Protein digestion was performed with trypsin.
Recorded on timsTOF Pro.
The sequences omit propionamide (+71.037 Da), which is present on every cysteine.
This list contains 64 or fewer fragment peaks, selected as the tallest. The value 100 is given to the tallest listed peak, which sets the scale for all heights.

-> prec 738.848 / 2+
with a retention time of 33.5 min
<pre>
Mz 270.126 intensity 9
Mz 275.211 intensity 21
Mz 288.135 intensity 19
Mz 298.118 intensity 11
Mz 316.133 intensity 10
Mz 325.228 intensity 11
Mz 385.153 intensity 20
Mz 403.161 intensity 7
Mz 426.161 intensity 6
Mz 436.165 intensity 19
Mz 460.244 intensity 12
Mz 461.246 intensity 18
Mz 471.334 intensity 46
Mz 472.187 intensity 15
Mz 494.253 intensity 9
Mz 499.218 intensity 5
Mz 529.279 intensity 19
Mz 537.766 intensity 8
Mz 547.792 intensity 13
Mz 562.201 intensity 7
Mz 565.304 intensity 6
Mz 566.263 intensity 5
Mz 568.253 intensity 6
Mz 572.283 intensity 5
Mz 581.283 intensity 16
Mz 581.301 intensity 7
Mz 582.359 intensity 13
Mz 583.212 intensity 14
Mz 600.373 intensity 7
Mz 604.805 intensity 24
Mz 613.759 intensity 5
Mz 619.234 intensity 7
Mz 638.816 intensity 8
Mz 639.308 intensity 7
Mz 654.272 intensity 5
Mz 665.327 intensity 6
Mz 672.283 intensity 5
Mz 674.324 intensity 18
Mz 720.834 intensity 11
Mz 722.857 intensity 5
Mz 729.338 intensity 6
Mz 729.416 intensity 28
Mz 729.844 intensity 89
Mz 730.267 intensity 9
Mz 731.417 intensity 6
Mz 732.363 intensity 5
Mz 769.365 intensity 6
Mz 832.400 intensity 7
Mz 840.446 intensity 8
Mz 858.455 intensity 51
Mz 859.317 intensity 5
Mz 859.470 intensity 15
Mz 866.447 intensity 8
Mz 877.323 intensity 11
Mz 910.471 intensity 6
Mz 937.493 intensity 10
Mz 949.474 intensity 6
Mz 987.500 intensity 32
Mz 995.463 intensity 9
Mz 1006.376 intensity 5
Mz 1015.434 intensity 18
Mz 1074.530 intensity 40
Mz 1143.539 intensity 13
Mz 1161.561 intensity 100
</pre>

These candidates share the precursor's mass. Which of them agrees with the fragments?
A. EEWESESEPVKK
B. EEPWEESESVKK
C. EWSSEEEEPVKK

Pick C, EWSSEEEEPVKK.

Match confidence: near certain
Assignments: y_2 (275.211) | y_4 (471.334) | y_5 (600.373) | y_6 (729.416) | y_7 (858.455) | y_8 (987.500) | y_8++ (494.253) | y_9 (1074.530) | y_9++ (537.766) | y_10 (1161.561) | y_10++ (581.283) | y_11++ (674.324) | b_2 (316.133) | b_3 (403.161) | b_5 (619.234) | b_7 (877.323) | b_8 (1006.376) | y_5-H2O (582.359) | y_7-H2O (840.446) | y_10-H2O (1143.539) | y_10-H2O++ (572.283) | y_11-H2O++ (665.327) | b_2-H2O (298.118) | b_3-H2O (385.153) | b_4-H2O (472.187) | b_6-H2O (730.267) | b_7-H2O (859.317) | a_2 (288.135) | prec-H2O++ (729.844)